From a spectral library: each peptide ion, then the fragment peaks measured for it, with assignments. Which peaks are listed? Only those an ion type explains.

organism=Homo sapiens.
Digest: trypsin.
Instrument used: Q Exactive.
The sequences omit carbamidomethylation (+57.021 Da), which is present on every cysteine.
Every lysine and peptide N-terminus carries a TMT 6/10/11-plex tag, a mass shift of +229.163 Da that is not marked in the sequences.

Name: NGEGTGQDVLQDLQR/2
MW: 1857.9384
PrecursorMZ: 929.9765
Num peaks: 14
175.119 57 y_1
230.170 39 intact tag
244.093 17 internal QD
286.151 23 y_2-NH3
344.213 43 b_1
357.176 16 internal LQD
416.262 100 y_3
530.277 33 b_3
587.296 16 b_4
745.369 17 b_6
871.501 60 y_7
986.522 23 y_8
988.452 75 b_8
1087.521 22 b_9
Posterior probability: 99%

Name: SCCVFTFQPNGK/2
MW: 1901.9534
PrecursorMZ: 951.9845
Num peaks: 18
230.170 100 intact tag
289.207 7 a_1
317.202 12 b_1
376.276 26 y_1
433.298 14 y_2
449.237 9 a_2
477.233 9 b_2
547.340 7 y_3
609.268 32 a_3
637.264 33 b_3
644.392 29 y_4
708.336 31 a_4
736.331 18 b_4
755.423 9 y_5-NH3
883.396 18 b_5
956.455 10 a_6
966.436 11 b_6-H2O
984.448 12 b_6
Posterior probability: 99%

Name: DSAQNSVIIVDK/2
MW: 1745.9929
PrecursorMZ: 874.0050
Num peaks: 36
213.159 2 internal VI
230.170 87 intact tag
317.202 6 a_1
345.197 33 b_1
376.276 100 y_1
404.234 11 a_2
432.229 28 b_2
475.273 10 a_3
485.257 3 b_3-H2O
491.302 27 y_2
503.266 22 b_3
590.370 28 y_3
603.328 8 a_4
631.322 20 b_4
703.457 25 y_4
717.371 4 a_5
745.369 20 b_5
804.404 11 a_6
814.393 10 b_6-H2O
816.535 20 y_5
832.398 31 b_6
864.996 4 prec-H2O++
865.484 10 prec-NH3++
903.473 11 a_7
913.460 10 b_7-H2O
914.440 7 b_7-NH3
915.607 3 y_6
931.468 30 b_7
1002.633 6 y_7
1044.555 31 b_8
1116.674 4 y_8
1157.644 16 b_9
1256.691 7 b_10
1315.788 3 y_10
1371.738 13 b_11
1402.810 3 y_11
Posterior probability: 99%

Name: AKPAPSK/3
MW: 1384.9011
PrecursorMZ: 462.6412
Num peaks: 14
230.170 100 intact tag
273.212 15 a_1
301.207 20 b_1
329.735 31 b_2++
376.274 18 y_1
505.824 3 b_6++
560.361 56 y_3
630.470 34 a_2
631.397 5 y_4
658.462 3 b_2
728.452 40 y_5
798.561 23 a_4
826.554 22 b_4
1085.705 14 y_6
Posterior probability: 98%

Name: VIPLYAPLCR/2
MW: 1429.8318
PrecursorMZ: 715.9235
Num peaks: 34
133.043 5 imm(C(cam))
136.076 18 imm(Y)
158.092 5 y_1-NH3
175.119 26 y_1
183.149 18 internal IP-CO
211.144 18 internal IP
230.170 95 intact tag
274.121 2 internal LC
301.244 55 a_1
318.123 18 y_2-NH3
324.228 1 internal IPL
329.239 100 b_1
335.149 4 y_2
371.175 9 internal PLC
374.206 11 internal PLY
414.330 11 a_2
431.208 4 y_3-NH3
442.323 43 b_2
445.243 8 internal PLYA
528.259 22 y_4-NH3
539.376 1 b_3
545.286 14 y_4
599.298 7 y_5-NH3
616.325 7 y_5
624.466 3 a_4
652.458 16 b_4
762.358 1 y_6-NH3
779.385 8 y_6
815.526 12 b_5
886.555 11 b_6
892.468 5 y_7
972.497 4 y_8-NH3
989.525 68 y_8
1102.610 21 y_9
Posterior probability: 99%

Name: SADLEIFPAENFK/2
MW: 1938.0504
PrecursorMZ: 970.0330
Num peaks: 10
230.170 75 intact tag
360.242 13 a_2
376.275 30 y_1
503.266 55 b_3
616.350 36 b_4
637.388 15 y_3
717.394 15 a_5
745.393 100 b_5
934.520 38 y_6
1005.551 14 b_7
Posterior probability: 99%